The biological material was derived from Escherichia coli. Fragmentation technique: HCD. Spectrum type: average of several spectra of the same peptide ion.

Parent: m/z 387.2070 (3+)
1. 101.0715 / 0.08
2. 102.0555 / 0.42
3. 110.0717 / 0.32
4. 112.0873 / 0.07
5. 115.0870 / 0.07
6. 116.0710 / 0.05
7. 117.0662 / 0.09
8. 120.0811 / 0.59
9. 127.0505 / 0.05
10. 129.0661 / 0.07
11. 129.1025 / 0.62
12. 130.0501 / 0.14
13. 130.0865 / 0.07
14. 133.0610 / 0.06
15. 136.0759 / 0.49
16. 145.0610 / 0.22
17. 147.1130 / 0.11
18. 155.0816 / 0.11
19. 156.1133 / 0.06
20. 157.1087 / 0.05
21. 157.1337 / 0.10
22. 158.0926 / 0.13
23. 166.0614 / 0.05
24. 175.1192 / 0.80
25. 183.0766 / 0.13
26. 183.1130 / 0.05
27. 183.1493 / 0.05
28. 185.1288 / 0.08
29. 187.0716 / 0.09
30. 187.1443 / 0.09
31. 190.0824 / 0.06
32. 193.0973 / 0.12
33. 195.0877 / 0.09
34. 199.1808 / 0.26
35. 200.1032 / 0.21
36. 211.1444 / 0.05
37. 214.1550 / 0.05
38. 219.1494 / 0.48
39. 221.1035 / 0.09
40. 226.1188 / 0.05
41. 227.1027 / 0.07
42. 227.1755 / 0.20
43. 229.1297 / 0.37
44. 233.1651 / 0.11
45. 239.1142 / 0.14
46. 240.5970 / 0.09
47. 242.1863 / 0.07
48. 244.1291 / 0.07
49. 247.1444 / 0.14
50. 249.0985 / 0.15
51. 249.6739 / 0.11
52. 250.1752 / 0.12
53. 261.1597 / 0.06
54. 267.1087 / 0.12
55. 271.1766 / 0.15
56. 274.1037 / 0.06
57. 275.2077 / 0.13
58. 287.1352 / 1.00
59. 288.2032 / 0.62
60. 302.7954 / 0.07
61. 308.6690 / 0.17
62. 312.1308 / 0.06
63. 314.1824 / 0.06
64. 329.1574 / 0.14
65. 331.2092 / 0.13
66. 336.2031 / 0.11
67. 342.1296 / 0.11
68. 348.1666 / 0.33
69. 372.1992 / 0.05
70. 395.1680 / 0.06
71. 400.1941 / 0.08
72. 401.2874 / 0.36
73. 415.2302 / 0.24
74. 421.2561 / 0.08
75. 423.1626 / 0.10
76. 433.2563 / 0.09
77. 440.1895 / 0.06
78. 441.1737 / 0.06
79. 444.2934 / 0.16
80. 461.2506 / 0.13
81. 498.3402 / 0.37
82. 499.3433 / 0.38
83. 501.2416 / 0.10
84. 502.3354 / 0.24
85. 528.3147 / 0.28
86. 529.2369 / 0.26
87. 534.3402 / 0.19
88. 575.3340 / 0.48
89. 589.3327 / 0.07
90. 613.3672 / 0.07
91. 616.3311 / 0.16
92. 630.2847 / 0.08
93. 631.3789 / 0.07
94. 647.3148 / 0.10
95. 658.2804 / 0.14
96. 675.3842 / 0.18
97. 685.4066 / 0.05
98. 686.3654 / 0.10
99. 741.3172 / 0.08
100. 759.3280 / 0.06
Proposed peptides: {"GDRAEETILR": "99%"}
Share of listed intensity explained: 26%
Cleavages seen: 7 of 9
Residues whose order the peaks leave open: G1-R3
Identified fragments: Imm-E = 102.0555; Imm-R-NH3 = 112.0873; a2 = 145.0610; y1-H2O = 157.1087; y1-NH3 = 158.0926; y1 = 175.1192; y2-NH3 = 271.1766; y2 = 288.2032; b3-NH3 = 312.1308; b3 = 329.1574; y6-NH3++ = 372.1992; b4 = 400.1941; y3 = 401.2874; a5 = 501.2416; y4 = 502.3354; b5 = 529.2369; y5-H2O = 613.3672; a6 = 630.2847; y5 = 631.3789; b6 = 658.2804; b7-H2O = 741.3172; b7 = 759.3280